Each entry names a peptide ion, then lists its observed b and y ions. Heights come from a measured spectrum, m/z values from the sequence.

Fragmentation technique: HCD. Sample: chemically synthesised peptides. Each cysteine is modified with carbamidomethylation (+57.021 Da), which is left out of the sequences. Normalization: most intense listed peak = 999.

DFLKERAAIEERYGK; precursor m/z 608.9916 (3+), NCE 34
m/z 204.134 intensité 999 (y2)
m/z 147.113 intensité 392 (y1)
m/z 725.394 intensité 367 (y12^2+)
m/z 781.936 intensité 328 (y13^2+)
m/z 661.347 intensité 276 (y11^2+)
m/z 263.103 intensité 234 (b2)
m/z 652.341 intensité 88 (y5)
m/z 781.384 intensité 62 (y6)
m/z 596.825 intensité 45 (y10^2+)
m/z 523.299 intensité 37 (y4)
m/z 395.216 intensité 31 (b6^2+)
m/z 894.468 intensité 30 (y7)
m/z 367.198 intensité 28 (y3)
m/z 1036.542 intensité 18 (y9)
m/z 965.505 intensité 15 (y8)
m/z 376.187 intensité 15 (b3)
m/z 466.253 intensité 13 (b8^2+)
m/z 326.674 intensité 12 (y5^2+)
m/z 391.196 intensité 10 (y6^2+)

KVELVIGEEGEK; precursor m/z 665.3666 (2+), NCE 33
m/z 648.284 intensité 999 (y6)
m/z 761.368 intensité 929 (y7)
m/z 1102.563 intensité 844 (y10)
m/z 147.113 intensité 728 (y1)
m/z 860.436 intensité 686 (y8)
m/z 462.219 intensité 478 (y4)
m/z 973.520 intensité 401 (y9)
m/z 333.177 intensité 361 (y3)
m/z 1201.631 intensité 340 (y11)
m/z 357.213 intensité 297 (b3)
m/z 569.366 intensité 287 (b5)
m/z 228.171 intensité 273 (b2)
m/z 591.262 intensité 260 (y5)
m/z 470.297 intensité 160 (b4)
m/z 276.155 intensité 160 (y2)
m/z 682.450 intensité 138 (b6)
m/z 487.264 intensité 110 (y9^2+)

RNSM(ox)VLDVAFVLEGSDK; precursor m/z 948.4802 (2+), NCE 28
m/z 406.193 intensité 999 (y4)
m/z 648.320 intensité 780 (y6)
m/z 535.236 intensité 601 (y5)
m/z 832.398 intensité 562 (b7)
m/z 1248.641 intensité 537 (b11)
m/z 1064.562 intensité 442 (y10)
m/z 931.467 intensité 423 (b8)
m/z 1149.572 intensité 344 (b10)
m/z 813.408 intensité 337 (y15^2+)
m/z 147.113 intensité 304 (y1)
m/z 349.172 intensité 299 (y3)
m/z 501.755 intensité 274 (b9^2+)
m/z 1002.504 intensité 263 (b9)
m/z 262.140 intensité 260 (y2)
m/z 1490.767 intensité 223 (b13)
m/z 965.494 intensité 211 (y9)
m/z 575.290 intensité 130 (b10^2+)
m/z 624.824 intensité 120 (b11^2+)
m/z 747.388 intensité 113 (y7)
m/z 894.457 intensité 107 (y8)

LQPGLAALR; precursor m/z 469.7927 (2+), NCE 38
m/z 697.436 intensité 999 (y7)
m/z 175.119 intensité 317 (y1)
m/z 600.383 intensité 235 (y6)
m/z 242.150 intensité 228 (b2)
m/z 430.277 intensité 107 (y4)
m/z 339.203 intensité 99 (b3)
m/z 349.221 intensité 85 (y7^2+)
m/z 543.361 intensité 70 (y5)
m/z 288.203 intensité 46 (y2)

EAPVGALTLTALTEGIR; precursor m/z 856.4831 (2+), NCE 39
m/z 1074.615 intensité 999 (y10)
m/z 1315.758 intensité 904 (y13)
m/z 860.484 intensité 674 (y8)
m/z 1187.699 intensité 615 (y11)
m/z 973.568 intensité 526 (y9)
m/z 345.224 intensité 420 (y3)
m/z 759.436 intensité 293 (y7)
m/z 175.119 intensité 273 (y1)
m/z 1258.737 intensité 244 (y12)
m/z 201.087 intensité 203 (b2)
m/z 575.315 intensité 191 (y5)
m/z 688.399 intensité 180 (y6)
m/z 1414.826 intensité 172 (y14)
m/z 298.140 intensité 95 (b3)
m/z 474.267 intensité 95 (y4)
m/z 454.230 intensité 75 (b5)
m/z 525.267 intensité 75 (b6)
m/z 1511.879 intensité 64 (y15)
m/z 397.208 intensité 32 (b4)
m/z 638.351 intensité 32 (b7)
m/z 288.203 intensité 18 (y2)

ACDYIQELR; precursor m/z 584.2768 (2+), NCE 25
m/z 936.479 intensité 999 (y7)
m/z 232.075 intensité 643 (b2)
m/z 545.304 intensité 607 (y4)
m/z 658.388 intensité 450 (y5)
m/z 347.102 intensité 432 (b3)
m/z 548.758 intensité 358 (y8^2+)
m/z 821.452 intensité 340 (y6)
m/z 510.165 intensité 195 (b4)
m/z 417.246 intensité 190 (y3)
m/z 288.203 intensité 143 (y2)
m/z 175.119 intensité 109 (y1)
m/z 623.249 intensité 93 (b5)
m/z 880.351 intensité 19 (b7)
m/z 751.308 intensité 19 (b6)
m/z 993.435 intensité 12 (b8)
m/z 1096.509 intensité 9 (y8)
m/z 411.229 intensité 6 (y6^2+)
m/z 468.743 intensité 5 (y7^2+)
m/z 329.698 intensité 4 (y5^2+)

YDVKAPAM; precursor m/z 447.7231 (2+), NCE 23
m/z 616.349 intensité 999 (y6)
m/z 745.388 intensité 880 (b7)
m/z 150.058 intensité 731 (y1)
m/z 279.098 intensité 631 (b2)
m/z 731.376 intensité 618 (y7)
m/z 517.280 intensité 356 (y5)
m/z 318.148 intensité 226 (y3)
m/z 577.298 intensité 178 (b5)
m/z 337.679 intensité 139 (b6^2+)
m/z 373.198 intensité 127 (b7^2+)
m/z 389.185 intensité 118 (y4)
m/z 674.351 intensité 106 (b6)
m/z 221.095 intensité 92 (y2)
m/z 378.166 intensité 50 (b3)
m/z 506.261 intensité 43 (b4)
m/z 308.678 intensité 20 (y6^2+)

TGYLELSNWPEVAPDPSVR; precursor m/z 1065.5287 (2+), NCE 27
m/z 1066.553 intensité 999 (y10)
m/z 458.272 intensité 463 (y4)
m/z 741.389 intensité 282 (y7)
m/z 670.352 intensité 259 (y6)
m/z 1064.505 intensité 150 (b9)
m/z 1252.632 intensité 131 (y11)
m/z 1453.707 intensité 123 (y13)
m/z 322.140 intensité 117 (b3)
m/z 564.266 intensité 112 (b5)
m/z 1366.675 intensité 81 (y12)
m/z 677.350 intensité 55 (b6)
m/z 1566.791 intensité 53 (y14)
m/z 840.457 intensité 53 (y8)
m/z 175.119 intensité 52 (y1)
m/z 435.224 intensité 34 (b4)
m/z 969.500 intensité 33 (y9)
m/z 878.425 intensité 28 (b8)
m/z 1460.706 intensité 27 (b13)
m/z 764.383 intensité 26 (b7)
m/z 1695.834 intensité 21 (y15)

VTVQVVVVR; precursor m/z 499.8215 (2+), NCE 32
m/z 699.451 intensité 999 (y6)
m/z 571.393 intensité 802 (y5)
m/z 798.520 intensité 641 (y7)
m/z 472.324 intensité 497 (y4)
m/z 201.123 intensité 371 (b2)
m/z 899.567 intensité 231 (y8)
m/z 175.119 intensité 183 (y1)
m/z 373.256 intensité 175 (y3)
m/z 274.187 intensité 80 (y2)
m/z 428.250 intensité 73 (b4)
m/z 527.319 intensité 28 (b5)
m/z 399.763 intensité 23 (y7^2+)
m/z 300.192 intensité 22 (b3)
m/z 350.229 intensité 13 (y6^2+)
m/z 236.666 intensité 9 (y4^2+)